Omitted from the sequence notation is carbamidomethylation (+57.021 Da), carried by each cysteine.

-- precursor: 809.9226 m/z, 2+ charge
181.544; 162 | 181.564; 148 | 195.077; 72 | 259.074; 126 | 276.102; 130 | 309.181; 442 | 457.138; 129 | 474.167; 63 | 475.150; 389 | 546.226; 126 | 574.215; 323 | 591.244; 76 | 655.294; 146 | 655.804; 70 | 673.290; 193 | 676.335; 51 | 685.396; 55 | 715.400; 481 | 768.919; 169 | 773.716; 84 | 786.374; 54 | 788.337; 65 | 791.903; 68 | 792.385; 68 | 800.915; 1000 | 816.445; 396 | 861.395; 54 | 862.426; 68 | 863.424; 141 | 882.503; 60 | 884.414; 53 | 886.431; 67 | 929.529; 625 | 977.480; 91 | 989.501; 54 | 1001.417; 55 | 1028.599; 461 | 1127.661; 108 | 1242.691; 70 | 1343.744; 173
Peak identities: 715.400 = y7 | 816.445 = y8 +T | 929.529 = y9 +L | 1028.599 = y10 +V | 1127.661 = y11 +V | 1242.691 = y12 +D | 1343.744 = y13 +T | 276.102 = b2 +QM[Oxidation] | 591.244 = b5 +TDV | 259.074 = b2-NH3 | 474.167 = b4-H2O | 475.150 = b4-NH3 | 574.215 = b5-NH3 | 673.290 = b6-NH3 | 786.374 = b7-NH3 | 886.431 = b8-H2O | 800.915 = precursor-H2O²⁺
Peptide call: QM[Oxidation]TDVVLTPATDALK - 99%
PTMs: oxidation on M2
Precursor error: +1.4 ppm
Bonds covered: 7 of 14
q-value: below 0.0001
Measured neutral mass: 1617.831 Da
Order not shown by the fragments: Q1-M2, P9-K15

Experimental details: Sample species: Mus musculus. Sample details: strain: immortalized bone-marrow-derived macrophages (iBMDM); material: cells; genotype: wild type; treatment: Pam3CSK4 priming then transfected Kdo2-lipid A (double stimulation); time: 6 h priming then 24 h transfection. Cleaved with trypsin. The spectra come from LTQ Orbitrap Elite, and fragmentation was by HCD.